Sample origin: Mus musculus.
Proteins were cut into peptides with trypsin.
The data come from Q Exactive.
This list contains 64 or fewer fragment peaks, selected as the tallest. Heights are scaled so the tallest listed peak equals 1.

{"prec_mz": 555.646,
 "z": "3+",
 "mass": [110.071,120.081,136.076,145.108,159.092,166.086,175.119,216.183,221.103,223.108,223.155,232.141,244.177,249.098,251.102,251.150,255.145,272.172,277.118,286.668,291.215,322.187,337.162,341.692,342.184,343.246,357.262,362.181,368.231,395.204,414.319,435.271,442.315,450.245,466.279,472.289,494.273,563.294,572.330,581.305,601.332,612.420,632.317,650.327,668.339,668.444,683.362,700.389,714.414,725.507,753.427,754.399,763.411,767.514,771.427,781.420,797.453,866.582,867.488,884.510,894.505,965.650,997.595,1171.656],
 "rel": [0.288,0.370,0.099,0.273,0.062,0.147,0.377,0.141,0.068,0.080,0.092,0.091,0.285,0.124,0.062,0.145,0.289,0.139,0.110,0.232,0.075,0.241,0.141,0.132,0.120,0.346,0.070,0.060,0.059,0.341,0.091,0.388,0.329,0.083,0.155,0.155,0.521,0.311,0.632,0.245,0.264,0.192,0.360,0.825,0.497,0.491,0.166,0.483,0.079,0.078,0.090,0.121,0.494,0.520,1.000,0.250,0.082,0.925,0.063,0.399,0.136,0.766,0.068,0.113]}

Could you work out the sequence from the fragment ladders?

In neutral form, the 3+ precursor at m/z 555.646 has a mass of 1663.916 Da.

y series read C-terminus first; origin at water plus a proton (19.018):
y1 175.119: +156.101 = R
y2 322.187: +147.068 = F
y3 435.271: +113.084 = L/I
y4 572.330: +137.059 = H
y5 700.389: +128.059 = Q
y6 771.427: +71.038 = A
y7 884.510: +113.083 = L/I
y8 997.595: +113.085 = L/I
y10 1171.656: +174.061 = a gap consistent with S + S
Intact peptide (MH+) less the final y ion: 493.27 = residues not identified by this step

In the b series, reading runs from the N-terminus and begins at a proton (1.007):
b1 232.141: +231.134 = S with the terminal +144.10
b2 395.204: +163.063 = Y
b3 494.273: +99.069 = V
b4 581.305: +87.032 = S
b5 668.339: +87.034 = S
b6 781.420: +113.081 = L/I
b7 894.505: +113.085 = L/I

[iTRAQ4plex]-SYVSSLLAQHLFR matches; calculated mass 1663.917 Da. These steps cannot tell L from I.

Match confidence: 99%
Ion assignments: immonium H = 110.07 | immonium F = 120.08 | immonium Y = 136.08 | tag ion = 145.11 | y1 = 175.12 | int. HL-CO = 223.16 | b1 = 232.14 | int. HL = 251.15 | y4++ = 286.67 | y2 = 322.19 | int. AQH = 337.16 | y5-NH3++ = 342.18 | b2 = 395.20 | y3 = 435.27 | int. LAQH = 450.25 | a3 = 466.28 | b3 = 494.27 | b4-H2O = 563.29 | y4 = 572.33 | b4 = 581.31 | b5-H2O = 650.33 | b5 = 668.34 | y5-NH3 = 683.36 | y5 = 700.39 | a6 = 753.43 | y6-NH3 = 754.40 | b6-H2O = 763.41 | y6 = 771.43 | b6 = 781.42 | y7-NH3 = 867.49 | y7 = 884.51 | b7 = 894.51 | y8 = 997.60 | y10 = 1171.66